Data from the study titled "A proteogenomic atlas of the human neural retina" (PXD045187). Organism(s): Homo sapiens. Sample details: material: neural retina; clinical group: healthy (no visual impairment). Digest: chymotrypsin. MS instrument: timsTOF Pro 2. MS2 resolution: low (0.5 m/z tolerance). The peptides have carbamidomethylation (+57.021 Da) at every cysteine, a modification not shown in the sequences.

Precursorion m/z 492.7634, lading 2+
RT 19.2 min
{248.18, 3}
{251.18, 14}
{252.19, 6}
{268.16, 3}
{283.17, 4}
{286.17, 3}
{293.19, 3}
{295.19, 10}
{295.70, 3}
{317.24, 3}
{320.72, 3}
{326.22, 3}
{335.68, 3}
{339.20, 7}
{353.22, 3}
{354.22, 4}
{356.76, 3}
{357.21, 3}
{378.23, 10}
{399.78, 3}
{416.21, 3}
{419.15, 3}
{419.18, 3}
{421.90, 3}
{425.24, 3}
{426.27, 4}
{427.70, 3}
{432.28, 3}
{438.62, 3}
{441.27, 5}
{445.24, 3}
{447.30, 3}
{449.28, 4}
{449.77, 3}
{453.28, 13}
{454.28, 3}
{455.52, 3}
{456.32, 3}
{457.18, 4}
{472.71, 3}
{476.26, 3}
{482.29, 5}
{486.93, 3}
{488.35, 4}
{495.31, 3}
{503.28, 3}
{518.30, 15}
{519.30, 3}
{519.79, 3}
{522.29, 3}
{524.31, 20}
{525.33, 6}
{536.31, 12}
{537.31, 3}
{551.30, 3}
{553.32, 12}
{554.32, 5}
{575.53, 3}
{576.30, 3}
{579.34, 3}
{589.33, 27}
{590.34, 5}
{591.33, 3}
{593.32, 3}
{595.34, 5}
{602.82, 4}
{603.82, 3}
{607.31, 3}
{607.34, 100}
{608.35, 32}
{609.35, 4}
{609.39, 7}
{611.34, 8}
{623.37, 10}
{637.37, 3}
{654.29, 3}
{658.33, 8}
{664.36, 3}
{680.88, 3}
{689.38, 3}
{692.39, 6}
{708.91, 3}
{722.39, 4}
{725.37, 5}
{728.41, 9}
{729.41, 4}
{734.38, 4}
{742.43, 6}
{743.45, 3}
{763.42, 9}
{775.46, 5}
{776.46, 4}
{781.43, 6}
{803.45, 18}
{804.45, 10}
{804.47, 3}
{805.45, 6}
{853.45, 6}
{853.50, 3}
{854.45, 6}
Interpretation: HIPTSAPVY
Estimated probability: 0.80
Not ruled out: other (0.20)
Measured neutral mass: 983.512 Da
Ions assigned: 378.23 y3, 637.37 y6, 734.38 y7, 251.18 b2, 607.34 b6, 803.45 b8, 589.33 b6-H2O, 518.30 b5-H2O or y5-H2O, 536.31 y5 or b5, 590.34 b6-H2O 13C, 608.35 b6 13C, 804.45 b8 13C